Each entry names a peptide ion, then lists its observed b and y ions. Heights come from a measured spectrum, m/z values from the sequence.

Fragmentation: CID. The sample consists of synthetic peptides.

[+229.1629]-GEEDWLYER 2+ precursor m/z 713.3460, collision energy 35
287.192=2.00 <b1>
416.234=6.00 <b2>
467.225=2.00 <y3>
545.277=7.00 <b3>
580.309=2.00 <y4>
660.304=100.00 <b4>
766.388=91.02 <y5>
846.383=7.00 <b5>
881.415=7.00 <y6>
959.467=7.00 <b6>
1010.458=3.00 <y7>
1122.531=2.00 <b7>
1251.573=5.00 <b8>

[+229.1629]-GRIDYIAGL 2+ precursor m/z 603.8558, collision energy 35
189.123=3.00 <y2>
260.160=5.00 <y3>
287.192=6.00 <b1>
336.206=100.00 <b4++>
417.737=32.01 <b5++>
443.293=3.00 <b2>
460.764=22.00 <y8++>
474.279=45.00 <b6++>
509.798=73.00 <b7++>
536.308=7.00 <y5>
538.309=47.00 <b8++>
556.377=2.00 <b3>
671.404=24.00 <b4>
834.467=6.00 <b5>
920.520=2.00 <y8>
947.551=13.00 <b6>
1018.588=9.00 <b7>
1075.610=3.00 <b8>

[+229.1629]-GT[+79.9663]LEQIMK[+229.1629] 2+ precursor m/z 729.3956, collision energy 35
287.192=6.00 <b1>
376.276=60.99 <y1>
439.254=1.00 <y5++>
468.206=17.00 <b2>
495.796=1.00 <y6++>
507.316=25.00 <y2>
581.290=4.00 <b3>
586.303=4.00 <y7++>
620.400=24.00 <y3>
710.332=34.01 <b4>
748.459=29.00 <y4>
838.391=11.00 <b5>
877.501=28.00 <y5>
951.475=11.00 <b6>
990.586=100.00 <y6>
1082.516=14.00 <b7>

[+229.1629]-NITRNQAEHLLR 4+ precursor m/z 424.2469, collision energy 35
175.119=9.00 <y1>
201.147=2.00 <y3++>
223.134=2.00 <y5+++>
269.677=35.01 <y4++>
288.203=32.01 <y2>
289.500=6.00 <y7+++>
334.198=2.00 <y5++>
344.213=5.00 <b1>
357.727=5.00 <b4++>
369.716=4.00 <y6++>
401.287=68.99 <y3>
413.230=11.00 <y10+++>
414.748=15.00 <b5++>
431.900=35.01 <b9+++>
450.925=2.00 <y11+++>
457.297=8.00 <b2>
469.595=12.00 <b10+++>
478.777=46.00 <b6++>
490.767=6.00 <y8++>
507.290=3.00 <b11+++>
514.296=36.01 <b7++>
538.346=29.00 <y4>
558.345=2.00 <b3>
568.818=1.00 <y9++>
578.817=100.00 <b8++>
619.342=2.00 <y10++>
647.347=35.01 <b9++>
667.389=6.00 <y5>
703.889=1.00 <b10++>
738.426=1.00 <y6>

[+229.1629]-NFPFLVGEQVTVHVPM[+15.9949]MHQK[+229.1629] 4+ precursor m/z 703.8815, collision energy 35
321.200=1.79 <y3++>
376.276=7.14 <y1>
386.720=7.14 <y4++>
418.221=5.36 <y8+++>
484.927=7.14 <y10+++>
491.282=10.71 <b2>
504.334=10.71 <y2>
508.765=28.56 <y6++>
517.949=3.57 <y11+++>
558.299=14.28 <y7++>
560.636=5.36 <y12+++>
603.650=5.36 <y13+++>
622.657=21.42 <y14+++>
626.828=37.50 <y8++>
641.393=5.36 <y3>
655.680=5.36 <y15+++>
676.362=21.42 <y9++>
693.374=3.57 <y16+++>
726.886=42.85 <y10++>
735.403=26.78 <b4>
770.397=5.36 <b18+++>
772.434=100.00 <y4>
774.748=3.57 <y18+++>
776.420=26.78 <y11++>
813.083=7.14 <b19+++>
840.450=8.93 <y12++>
848.487=42.85 <b5>
849.464=33.94 <b13++>
898.998=10.71 <b14++>
904.971=7.14 <y13++>
933.482=25.00 <y14++>
947.555=33.94 <b6>
983.016=5.36 <y15++>
1004.577=5.36 <b7>
1016.522=19.64 <y6>
1039.558=1.79 <y16++>
1086.563=1.79 <b17++>
1133.619=8.93 <b8>
1261.678=1.79 <b9>

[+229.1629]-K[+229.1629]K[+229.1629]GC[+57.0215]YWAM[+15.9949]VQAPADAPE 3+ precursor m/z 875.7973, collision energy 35
245.113=1.00 <y2>
316.150=1.00 <y3>
581.373=2.00 <b4++>
599.267=9.00 <y6>
670.304=3.00 <y7>
791.463=3.00 <b7++>
798.363=1.00 <y8>
864.980=1.00 <b8++>
914.514=9.00 <b9++>
978.544=23.00 <b10++>
1014.062=75.00 <b11++>
1098.107=8.00 <b13++>
1155.621=22.00 <b14++>
1191.139=100.00 <b15++>

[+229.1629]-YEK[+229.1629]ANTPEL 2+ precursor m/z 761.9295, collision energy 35
358.197=13.00 <y3>
393.234=6.00 <b1>
459.245=4.00 <y4>
475.789=7.00 <b4++>
522.276=13.00 <b2>
532.811=49.00 <b5++>
583.335=81.01 <b6++>
631.861=5.00 <b7++>
644.325=1.00 <y6>
696.382=100.00 <b8++>
879.534=6.00 <b3>
950.571=7.00 <b4>
1001.583=14.00 <y7>
1064.614=14.00 <b5>
1130.625=8.00 <y8>
1165.662=29.00 <b6>

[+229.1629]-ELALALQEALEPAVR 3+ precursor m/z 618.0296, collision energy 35
442.277=100.00 <y4>
506.775=9.53 <y9++>
543.334=11.90 <b3>
563.317=2.38 <y10++>
571.320=54.77 <y5>
598.835=11.90 <y11++>
656.418=7.14 <b4>
684.404=35.72 <y6>
727.455=19.05 <b5>
755.441=21.42 <y7>
840.539=26.19 <b6>
884.484=11.90 <y8>
968.598=4.76 <b7>
1012.542=2.38 <y9>
1097.640=2.38 <b8>
1168.677=2.38 <b9>

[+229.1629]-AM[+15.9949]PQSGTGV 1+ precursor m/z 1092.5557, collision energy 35
420.209=3.00 <y5>
448.243=70.02 <b2>
545.295=3.00 <b3>
548.267=4.00 <y6>
645.320=100.00 <y7>
673.354=36.01 <b4>
760.386=39.99 <b5>
792.356=25.00 <y8>
817.408=31.01 <b6>
918.455=72.02 <b7>
975.477=40.99 <b8>

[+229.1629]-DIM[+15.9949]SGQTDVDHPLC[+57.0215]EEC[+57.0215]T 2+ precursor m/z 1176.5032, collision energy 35
345.197=3.45 <b1>
458.281=10.35 <b2>
692.349=3.45 <b4>
698.212=6.90 <y5>
722.832=10.35 <b11++>
749.370=6.90 <b5>
771.359=3.45 <b12++>
811.296=3.45 <y6>
827.901=10.35 <b13++>
877.429=13.79 <b6>
908.349=100.00 <y7>
972.437=27.59 <b15++>
978.476=6.90 <b7>
1036.959=31.03 <b16++>
1045.408=27.59 <y8>
1093.503=44.82 <b8>
1116.974=27.59 <b17++>
1160.435=13.79 <y9>
1192.572=6.90 <b9>
1259.503=31.03 <y10>
1307.599=55.18 <b10>
1374.530=6.90 <y11>
1444.658=75.88 <b11>
1475.578=6.90 <y12>
1654.794=6.90 <b13>
1660.658=6.90 <y14>
1747.690=3.45 <y15>
1943.868=3.45 <b15>

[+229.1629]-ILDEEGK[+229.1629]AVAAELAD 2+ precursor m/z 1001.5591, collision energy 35
343.254=4.00 <b1>
447.209=1.00 <y4>
456.338=4.00 <b2>
558.827=2.00 <y9++>
571.365=25.00 <b3>
587.337=1.00 <y10++>
622.369=4.00 <b7++>
651.859=2.00 <y11++>
657.887=11.00 <b8++>
688.351=2.00 <y7>
700.408=9.00 <b4>
707.421=24.00 <b9++>
716.380=4.00 <y12++>
742.940=13.00 <b10++>
759.388=4.00 <y8>
773.894=7.00 <y13++>
778.458=18.99 <b11++>
829.450=17.00 <b5>
830.436=5.00 <y14++>
842.980=37.01 <b12++>
886.472=22.00 <b6>
899.522=24.00 <b13++>
935.040=100.00 <b14++>
1116.646=2.00 <y9>
1173.668=5.00 <y10>
1243.730=3.00 <b7>
1302.710=3.00 <y11>
1314.767=3.00 <b8>
1413.835=6.00 <b9>
1431.753=13.00 <y12>
1484.872=1.00 <b10>
1546.780=5.00 <y13>
1659.864=3.00 <y14>

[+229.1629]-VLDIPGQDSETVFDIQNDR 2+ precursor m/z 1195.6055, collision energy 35
404.189=1.00 <y3>
442.323=8.00 <b2>
532.247=2.00 <y4>
557.350=100.00 <b3>
645.331=37.01 <y5>
670.434=38.99 <b4>
760.358=5.00 <y6>
767.486=2.00 <b5>
824.508=1.00 <b6>
860.892=2.00 <y15++>
907.427=9.00 <y7>
917.434=1.00 <y16++>
952.567=4.00 <b7>
1006.495=3.00 <y8>
1067.593=26.00 <b8>
1107.543=9.00 <y9>
1154.625=3.00 <b9>
1236.585=2.00 <y10>
1283.668=6.00 <b10>
1323.618=39.99 <y11>
1384.716=3.00 <b11>
1438.645=5.00 <y12>
1483.784=5.00 <b12>
1566.703=1.00 <y13>
1623.724=9.00 <y14>
1630.853=3.00 <b13>
1720.777=62.99 <y15>
1745.880=18.01 <b14>
1833.861=33.01 <y16>
1858.964=3.00 <b15>
1948.888=5.00 <y17>
1987.022=1.00 <b16>